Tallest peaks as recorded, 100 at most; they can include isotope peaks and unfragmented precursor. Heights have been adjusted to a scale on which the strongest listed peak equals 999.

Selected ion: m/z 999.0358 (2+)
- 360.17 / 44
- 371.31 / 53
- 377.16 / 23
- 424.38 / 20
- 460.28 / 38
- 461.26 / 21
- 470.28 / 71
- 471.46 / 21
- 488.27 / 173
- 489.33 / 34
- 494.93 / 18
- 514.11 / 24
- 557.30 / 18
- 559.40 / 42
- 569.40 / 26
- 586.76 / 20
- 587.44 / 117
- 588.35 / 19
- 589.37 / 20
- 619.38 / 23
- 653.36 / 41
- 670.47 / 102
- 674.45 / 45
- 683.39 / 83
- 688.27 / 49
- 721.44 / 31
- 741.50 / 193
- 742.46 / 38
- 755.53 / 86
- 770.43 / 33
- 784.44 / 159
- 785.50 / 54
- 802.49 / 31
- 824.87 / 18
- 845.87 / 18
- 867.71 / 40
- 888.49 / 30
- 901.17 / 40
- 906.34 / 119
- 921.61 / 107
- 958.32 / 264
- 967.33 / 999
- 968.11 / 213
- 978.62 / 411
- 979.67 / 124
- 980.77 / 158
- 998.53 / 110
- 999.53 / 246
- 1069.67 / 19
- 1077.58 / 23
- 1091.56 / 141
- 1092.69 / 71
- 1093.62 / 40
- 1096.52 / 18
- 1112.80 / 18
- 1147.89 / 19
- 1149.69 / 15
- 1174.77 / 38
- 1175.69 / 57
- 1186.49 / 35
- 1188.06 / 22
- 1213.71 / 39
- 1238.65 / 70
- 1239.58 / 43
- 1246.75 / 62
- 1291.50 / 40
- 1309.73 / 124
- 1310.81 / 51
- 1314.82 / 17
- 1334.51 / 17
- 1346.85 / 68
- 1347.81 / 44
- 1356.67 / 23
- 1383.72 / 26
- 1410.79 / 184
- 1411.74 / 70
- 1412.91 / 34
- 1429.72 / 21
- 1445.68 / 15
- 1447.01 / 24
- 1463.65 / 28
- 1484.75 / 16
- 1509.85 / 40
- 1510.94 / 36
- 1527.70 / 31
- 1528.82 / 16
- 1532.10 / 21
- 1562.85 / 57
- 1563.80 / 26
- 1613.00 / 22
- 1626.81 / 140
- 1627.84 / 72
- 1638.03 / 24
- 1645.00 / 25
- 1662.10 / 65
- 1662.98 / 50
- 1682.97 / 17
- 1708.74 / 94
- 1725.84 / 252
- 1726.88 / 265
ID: [+26.0157]-IGYQVTAM[+15.9949]IGHTNVVVPR 0.85; else something else 0.15
Modified residues: an acetaldehyde adduct on the N-terminus and oxidation on M8 | Matched intensity: 48% | Cleavages seen: 14 of 17 | Source protein: Activity-dependent neuroprotector homeobox protein (ADNP, Q9H2P0) | Location: 247-264 | Observed mass: 1996.057 Da
Labelled peaks: 371.31 = y3+ +VPR; 683.39 = y6+ +NVV; 784.44 = y7+ +T; 921.61 = y8+ +H; 978.62 = y9+ +G; 1091.56 = y10+ +I; 1238.65 = y11+ +M[+15.9949]; 1309.73 = y12+ +A; 1410.79 = y13+ +T; 1638.03 = y15+ +QV; 901.17 = y16++ +Y; 360.17 = b3+ +[+26.0157]-IGY; 488.27 = b4+ +Q; 587.44 = b5+ +V; 688.27 = b6+ +T; 906.34 = b8+ +AM[+15.9949]; 1213.71 = b11+ +IGH; 1527.70 = b14+ +TNV; 1626.81 = b15+ +V; 1725.84 = b16+ +V; 670.47 = b6-H2O+; 741.50 = b7-H2O+; 888.49 = b8-H2O+; 460.28 = a4+; 559.40 = a5+; 755.53 = y14++ or b14-H2O++; 489.33 = b4+ 13C; 588.35 = b5+ 13C; 785.50 = y7+ 13C; 979.67 = y9+ 13C; 1092.69 = y10+ 13C; 1239.58 = y11+ 13C; 1310.81 = y12+ 13C; 1528.82 = b14+ 13C; 1627.84 = b15+ 13C; 1726.88 = b16+ 13C

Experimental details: The sample analysed here came from Homo sapiens. Experimental condition: strain: MCF-7; material: cells; extract: immunoprecipitate, in-gel trypsin digest. The protease used was trypsin. Fragments were measured at unit resolution, so match them within 0.5 m/z.